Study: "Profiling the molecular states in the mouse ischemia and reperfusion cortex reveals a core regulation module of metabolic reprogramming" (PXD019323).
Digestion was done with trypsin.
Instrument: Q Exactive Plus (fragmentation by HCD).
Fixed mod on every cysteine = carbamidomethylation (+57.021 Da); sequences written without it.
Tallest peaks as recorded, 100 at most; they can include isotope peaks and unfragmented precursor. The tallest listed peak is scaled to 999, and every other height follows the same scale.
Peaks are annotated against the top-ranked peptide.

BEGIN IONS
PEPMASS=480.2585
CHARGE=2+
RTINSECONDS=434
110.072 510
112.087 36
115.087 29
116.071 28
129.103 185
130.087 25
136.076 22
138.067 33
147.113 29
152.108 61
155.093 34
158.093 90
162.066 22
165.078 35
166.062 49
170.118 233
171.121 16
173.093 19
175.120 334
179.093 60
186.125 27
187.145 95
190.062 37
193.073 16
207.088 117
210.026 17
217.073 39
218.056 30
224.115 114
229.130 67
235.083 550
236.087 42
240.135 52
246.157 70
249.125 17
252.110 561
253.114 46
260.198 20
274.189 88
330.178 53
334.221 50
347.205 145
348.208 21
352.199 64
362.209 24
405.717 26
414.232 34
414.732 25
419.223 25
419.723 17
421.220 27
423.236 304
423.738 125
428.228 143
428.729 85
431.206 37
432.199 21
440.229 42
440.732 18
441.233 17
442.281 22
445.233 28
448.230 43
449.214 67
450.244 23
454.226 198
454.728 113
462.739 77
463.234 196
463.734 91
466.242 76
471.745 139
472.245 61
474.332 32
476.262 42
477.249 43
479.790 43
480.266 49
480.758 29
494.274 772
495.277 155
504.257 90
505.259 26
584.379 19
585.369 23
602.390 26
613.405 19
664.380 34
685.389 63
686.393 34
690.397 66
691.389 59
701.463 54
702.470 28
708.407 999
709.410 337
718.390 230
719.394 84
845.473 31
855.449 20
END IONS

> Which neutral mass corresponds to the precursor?
958.502 Da, calculated as (m/z − 1.00728) × 2.

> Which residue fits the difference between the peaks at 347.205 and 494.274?
The distance between the peaks is 147.069, which fits the residue mass of phenylalanine (F), 147.068.

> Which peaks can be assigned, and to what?
175.120 → y1
246.157 → y2
347.205 → y3
494.274 → y4
708.407 → y5
845.473 → y6
423.236 → y6^2
252.110 → b2
466.242 → b3
158.093 → y1-NH3
229.130 → y2-NH3
330.178 → y3-NH3
476.262 → y4-H2O
477.249 → y4-NH3
690.397 → y5-H2O
414.232 → y6-H2O^2
235.083 → b2-NH3
448.230 → b3-H2O
449.214 → b3-NH3
224.115 → a2
471.745 → precursor-NH3^2
173.093 → internal-TA
249.125 → internal-FT
352.199 → internal-HK(hib)
362.209 → internal-K(hib)F
110.072 → immonium H
112.087 → immonium R-NH3
236.087 → b2-NH3 M+1
253.114 → b2 M+1
348.208 → y3 M+1
414.732 → y6-H2O^2 M+1
423.738 → y6^2 M+1
472.245 → precursor-NH3^2 M+1
495.277 → y4 M+1
709.410 → y5 M+1

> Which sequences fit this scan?
- NHK(hib)FTAR	0.90

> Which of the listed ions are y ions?
y1, y2, y3, y4, y5 and y6.

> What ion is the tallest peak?
The signal at m/z 708.407 is annotated y5: the last 5 residues (KFTAR), charge 1+.

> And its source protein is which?
Protein kinase C beta type (Prkcb, P68404), residues 36 to 42.